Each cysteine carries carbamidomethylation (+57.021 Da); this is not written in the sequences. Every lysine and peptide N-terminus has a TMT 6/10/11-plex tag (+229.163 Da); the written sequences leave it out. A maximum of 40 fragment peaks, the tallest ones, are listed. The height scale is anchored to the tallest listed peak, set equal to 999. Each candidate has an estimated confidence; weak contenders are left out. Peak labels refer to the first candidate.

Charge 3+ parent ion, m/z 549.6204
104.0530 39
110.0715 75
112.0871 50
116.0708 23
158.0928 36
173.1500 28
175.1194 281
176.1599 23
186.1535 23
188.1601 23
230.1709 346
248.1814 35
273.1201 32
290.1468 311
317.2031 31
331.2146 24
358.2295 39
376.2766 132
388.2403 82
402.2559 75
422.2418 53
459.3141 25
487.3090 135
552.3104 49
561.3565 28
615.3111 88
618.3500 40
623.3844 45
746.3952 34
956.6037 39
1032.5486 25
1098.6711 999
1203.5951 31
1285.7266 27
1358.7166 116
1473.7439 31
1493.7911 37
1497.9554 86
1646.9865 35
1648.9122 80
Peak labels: 175.1194 -> y1 +R, 290.1468 -> y2 +D, 615.3111 -> y5 +PLD, 317.2031 -> b1 +S, 388.2403 -> b2 +A, 487.3090 -> b3 +V, 618.3500 -> b4 +M, 1032.5486 -> b8, 158.0928 -> y1-NH3, 273.1201 -> y2-NH3, 459.3141 -> a3, 104.0530 -> M immonium, 112.0871 -> R-NH3 immonium, 230.1709 -> tag ion
Best candidate: SAVMSGNRPLDDR (0.99)
Chemical formula: C64[13C]4H116N21[15N]O23S
Monoisotopic mass: 1645.8409 Da
Source protein: Uncharacterized protein C1orf198 (C1orf198, Q9H425)
Location: 13-25
Precursor neutral mass: 1645.839 Da
Order taken from the database: S5-R8, P9-D11

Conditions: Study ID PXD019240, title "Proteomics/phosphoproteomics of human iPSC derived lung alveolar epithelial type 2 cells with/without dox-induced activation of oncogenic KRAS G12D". The analysed material came from Homo sapiens. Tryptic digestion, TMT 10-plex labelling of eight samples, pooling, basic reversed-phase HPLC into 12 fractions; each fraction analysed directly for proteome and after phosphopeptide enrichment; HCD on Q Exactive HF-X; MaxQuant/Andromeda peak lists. Recorded for this sample: strain: iPSC line with NKX2-1 GFP and SFTPC tdTomato reporters; material: iPSC-derived alveolar epithelial type 2 cells; genotype: doxycycline-inducible KRAS G12D in AAVS1; extract: whole proteome; tmt mix: doxycycline vs vehicle. The digestion used trypsin. Data acquired on Q Exactive HF-X. The peak lists were processed by MaxQuant, which moves fragments of known charge to their 1+ m/z.